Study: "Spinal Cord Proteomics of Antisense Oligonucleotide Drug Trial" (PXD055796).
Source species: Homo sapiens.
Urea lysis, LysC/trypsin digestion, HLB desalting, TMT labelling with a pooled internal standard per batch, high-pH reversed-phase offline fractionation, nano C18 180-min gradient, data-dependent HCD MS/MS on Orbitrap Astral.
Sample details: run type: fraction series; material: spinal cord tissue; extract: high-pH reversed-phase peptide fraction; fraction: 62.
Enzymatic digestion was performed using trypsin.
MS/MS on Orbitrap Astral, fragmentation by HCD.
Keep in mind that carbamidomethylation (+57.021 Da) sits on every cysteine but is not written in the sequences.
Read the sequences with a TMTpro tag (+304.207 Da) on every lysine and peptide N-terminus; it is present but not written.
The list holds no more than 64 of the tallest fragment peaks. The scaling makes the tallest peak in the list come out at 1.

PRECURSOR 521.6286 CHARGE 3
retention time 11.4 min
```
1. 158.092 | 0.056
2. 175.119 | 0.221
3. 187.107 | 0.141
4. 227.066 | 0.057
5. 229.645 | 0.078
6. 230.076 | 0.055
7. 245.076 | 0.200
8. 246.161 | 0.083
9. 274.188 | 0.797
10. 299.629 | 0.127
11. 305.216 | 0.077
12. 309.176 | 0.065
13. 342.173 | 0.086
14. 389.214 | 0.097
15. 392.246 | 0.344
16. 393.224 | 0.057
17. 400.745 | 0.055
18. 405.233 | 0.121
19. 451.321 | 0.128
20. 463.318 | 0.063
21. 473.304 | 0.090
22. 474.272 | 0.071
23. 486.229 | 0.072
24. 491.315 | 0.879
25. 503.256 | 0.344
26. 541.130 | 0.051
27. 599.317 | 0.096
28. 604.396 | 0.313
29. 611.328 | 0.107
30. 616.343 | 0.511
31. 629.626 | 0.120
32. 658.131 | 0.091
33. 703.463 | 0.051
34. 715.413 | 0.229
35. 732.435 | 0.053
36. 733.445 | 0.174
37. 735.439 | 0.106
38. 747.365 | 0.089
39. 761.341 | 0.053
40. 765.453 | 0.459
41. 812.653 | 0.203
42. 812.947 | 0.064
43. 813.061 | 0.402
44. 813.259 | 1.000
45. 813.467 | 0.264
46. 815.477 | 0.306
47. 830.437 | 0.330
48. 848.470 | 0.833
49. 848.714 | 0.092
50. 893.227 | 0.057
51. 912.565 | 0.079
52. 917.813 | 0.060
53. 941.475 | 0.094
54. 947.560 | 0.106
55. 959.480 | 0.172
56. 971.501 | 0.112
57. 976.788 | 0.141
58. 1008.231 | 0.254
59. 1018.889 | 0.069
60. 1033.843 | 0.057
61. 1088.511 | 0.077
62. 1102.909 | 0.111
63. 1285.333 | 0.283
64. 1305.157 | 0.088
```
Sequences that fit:
1. SVIEDVINDVR (0.99)
Mods: only the fixed ones; Chemical formula: C61[13C]7H116N16[15N]2O23; Intensity explained: 50%; Backbone bonds with an ion: 10 of 10; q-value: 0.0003
Peak annotations: b(2) (491.315), b(5) (848.470), y(2) (274.188), y(5) (616.343), b(1) (392.246), y(4) (503.256), y(7) (830.437), b(3) (604.396), y(6) (715.413), y(1) (175.119), internal ED (245.076), b(4) (733.445), y(8) (959.480), y(3) (389.214), y(5)-NH3 (599.317), y(8)-H2O (941.475), b(2)-H2O (473.304), whole tag (305.216), y(4)-NH3 (486.229), a(2) (463.318), internal ED-H2O (227.066), y(1)-NH3 (158.092), internal ND (230.076)